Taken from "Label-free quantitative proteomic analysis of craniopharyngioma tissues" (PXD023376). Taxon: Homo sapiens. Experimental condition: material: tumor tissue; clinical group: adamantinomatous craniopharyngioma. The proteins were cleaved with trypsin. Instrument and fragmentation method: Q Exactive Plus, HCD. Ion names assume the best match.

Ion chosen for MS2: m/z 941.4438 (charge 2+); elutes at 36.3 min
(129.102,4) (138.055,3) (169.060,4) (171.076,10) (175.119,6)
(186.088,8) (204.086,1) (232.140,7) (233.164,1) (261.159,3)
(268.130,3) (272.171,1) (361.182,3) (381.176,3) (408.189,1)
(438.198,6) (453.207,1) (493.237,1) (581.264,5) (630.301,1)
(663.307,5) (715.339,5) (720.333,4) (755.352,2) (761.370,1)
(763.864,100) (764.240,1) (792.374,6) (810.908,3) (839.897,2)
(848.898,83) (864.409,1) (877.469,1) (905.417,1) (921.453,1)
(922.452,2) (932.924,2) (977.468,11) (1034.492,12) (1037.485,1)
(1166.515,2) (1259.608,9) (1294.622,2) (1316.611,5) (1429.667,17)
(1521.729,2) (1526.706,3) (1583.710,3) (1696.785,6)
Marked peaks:
175.119 → y1
232.140 → y2
361.182 → y3
581.264 → y5
864.409 → y8
977.468 → y9
1034.492 → y10
1259.608 → y12
630.301 → y12 2+
1316.611 → y13
1429.667 → y14
715.339 → y14 2+
1526.706 → y15
763.864 → y15 2+
792.374 → y16 2+
1696.785 → y17
848.898 → y17 2+
186.088 → b2
453.207 → b5
720.333 → b8
905.417 → b10
755.352 → y15-NH3 2+
839.897 → y17-H2O 2+
169.060 → b2-NH3
932.924 → p-NH3 2+
171.076 → internal P(+15.99)G
268.130 → internal P(+15.99)GP
381.176 → internal P(+15.99)GPP(+15.99)
438.198 → internal P(+15.99)GPP(+15.99)G
493.237 → internal PP(+15.99)GPQ
Call: GQP(+15.99)GPP(+15.99)GPQGP(+15.99)P(+15.99)GIGYEGR 75%
Precursor neutral mass: 1880.873 Da